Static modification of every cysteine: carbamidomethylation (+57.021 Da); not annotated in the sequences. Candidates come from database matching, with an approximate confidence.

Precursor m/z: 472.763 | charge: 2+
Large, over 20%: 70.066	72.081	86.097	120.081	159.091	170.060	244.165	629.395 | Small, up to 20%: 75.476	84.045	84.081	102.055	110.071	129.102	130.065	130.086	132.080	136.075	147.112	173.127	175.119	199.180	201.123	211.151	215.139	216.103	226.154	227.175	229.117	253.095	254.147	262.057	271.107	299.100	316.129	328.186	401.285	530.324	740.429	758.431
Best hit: WEVELIR (0.99)
Modified residues: none; Share of listed intensity explained: 52%; Backbone bonds with an ion: 5 of 6; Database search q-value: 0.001
Annotated peaks: 72.08 (imm V), 84.05 (imm E-H2O), 86.10 (imm L/I), 102.06 (imm E), 159.09 (imm W), 175.12 (y1+), 199.18 (int. LI-CO), 201.12 (int. EV-CO), 227.18 (int. LI), 229.12 (int. EV), 316.13 (b2+), 401.29 (y3+), 530.32 (y4+), 629.40 (y5+), 740.43 (y6-H2O+), 758.43 (y6+)

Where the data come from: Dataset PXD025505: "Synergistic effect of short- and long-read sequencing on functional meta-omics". Recorded for this sample: organism: human gut metagenome; material: feces; clinical group: healthy; extract: protein fraction from sequential DNA/RNA/protein extraction, in-gel tryptic digest. The proteins were cleaved with trypsin. Data acquired on Q Exactive HF.